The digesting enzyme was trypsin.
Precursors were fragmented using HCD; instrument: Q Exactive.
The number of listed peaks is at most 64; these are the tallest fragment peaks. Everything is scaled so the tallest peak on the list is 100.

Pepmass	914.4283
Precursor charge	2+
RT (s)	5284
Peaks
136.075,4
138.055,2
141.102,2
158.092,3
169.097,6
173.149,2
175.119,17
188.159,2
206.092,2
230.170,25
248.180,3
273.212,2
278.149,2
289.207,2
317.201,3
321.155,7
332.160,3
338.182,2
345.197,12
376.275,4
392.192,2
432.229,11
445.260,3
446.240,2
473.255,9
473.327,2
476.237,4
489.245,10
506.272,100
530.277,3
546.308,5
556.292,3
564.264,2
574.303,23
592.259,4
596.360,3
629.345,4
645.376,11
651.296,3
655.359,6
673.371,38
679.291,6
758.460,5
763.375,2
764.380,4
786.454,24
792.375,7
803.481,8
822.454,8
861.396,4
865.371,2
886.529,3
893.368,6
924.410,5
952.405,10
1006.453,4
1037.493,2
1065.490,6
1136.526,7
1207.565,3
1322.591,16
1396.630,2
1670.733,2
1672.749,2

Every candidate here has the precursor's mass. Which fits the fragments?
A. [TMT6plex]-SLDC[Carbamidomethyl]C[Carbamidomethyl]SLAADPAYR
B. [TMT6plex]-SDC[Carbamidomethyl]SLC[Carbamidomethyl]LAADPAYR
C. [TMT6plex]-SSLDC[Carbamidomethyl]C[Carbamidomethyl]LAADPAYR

Selected: B, [TMT6plex]-SDC[Carbamidomethyl]SLC[Carbamidomethyl]LAADPAYR. Matching b and y ions: 11 for A, 15 for B and 11 for C.

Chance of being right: 0.99
Annotation:
| m/z | ion |
|---|---|
| 506.272 | y4 |
| 230.170 | intact tag |
| 175.119 | y1 |
| 1322.591 | b10 |
| 432.229 | b2 |
| 489.245 | y4-NH3 |
| 952.405 | b6 |
| 792.375 | b5 |
| 321.155 | y2-NH3 |
| 1136.526 | b8 |
| 169.097 | PA internal |
| 679.291 | b4 |
| 1065.490 | b7 |
| 924.410 | a6 |
| 136.075 | immonium Y |
| 764.380 | a5 |
| 592.259 | b3 |
| 317.201 | b1 |
| 651.296 | a4 |
| 158.092 | y1-NH3 |
| 332.160 | PAY internal |
| 1207.565 | b9 |
| 141.102 | PA-CO internal |
| 564.264 | a3 |
| 1396.630 | y12 |
| 392.192 | y3-NH3 |
| 1037.493 | a7 |
| 338.182 | y2 |
| 289.207 | a1 |
| 763.375 | y7 |